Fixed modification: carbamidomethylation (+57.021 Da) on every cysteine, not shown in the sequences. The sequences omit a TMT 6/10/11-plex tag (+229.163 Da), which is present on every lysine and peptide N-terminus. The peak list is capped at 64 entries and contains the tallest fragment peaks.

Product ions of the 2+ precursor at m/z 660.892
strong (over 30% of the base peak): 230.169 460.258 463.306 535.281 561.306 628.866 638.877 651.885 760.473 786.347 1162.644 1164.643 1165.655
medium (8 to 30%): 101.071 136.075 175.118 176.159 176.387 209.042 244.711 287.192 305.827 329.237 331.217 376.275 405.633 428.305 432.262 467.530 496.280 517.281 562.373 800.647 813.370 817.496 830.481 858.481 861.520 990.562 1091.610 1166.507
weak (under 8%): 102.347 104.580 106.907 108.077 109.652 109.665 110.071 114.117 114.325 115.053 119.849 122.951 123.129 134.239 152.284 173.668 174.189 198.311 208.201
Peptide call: TETPTVSK 0.99
Molecular formula: C52[13C]8H103N11[15N]2O19
Calculated monoisotopic mass: 1319.7702 Da
Intensity explained: 43%
Bonds covered: 6 of 7
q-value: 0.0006
Protein match: MSP domain-containing protein (VAPB, A0ABI7WI99)
Position in protein: 148-155
Taxon: Felis catus
Marked peaks: 230.169 [intact tag]; 331.217 [b1]; 376.275 [y1]; 432.262 [a2]; 460.258 [b2]; 463.306 [y2]; 561.306 [b3]; 562.373 [y3]; 651.885 [parent-18^2]; 760.473 [y5]; 830.481 [a6]; 858.481 [b6]; 861.520 [y6]; 990.562 [y7]

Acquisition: The sample material stems from Felis catus. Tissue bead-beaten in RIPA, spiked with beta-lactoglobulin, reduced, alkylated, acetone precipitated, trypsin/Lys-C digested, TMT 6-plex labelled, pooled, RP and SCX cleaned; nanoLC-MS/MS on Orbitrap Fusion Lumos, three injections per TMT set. Recorded for this sample: material: kidney cortex. Digest: trypsin. The mass spectrometer was Orbitrap Fusion Lumos.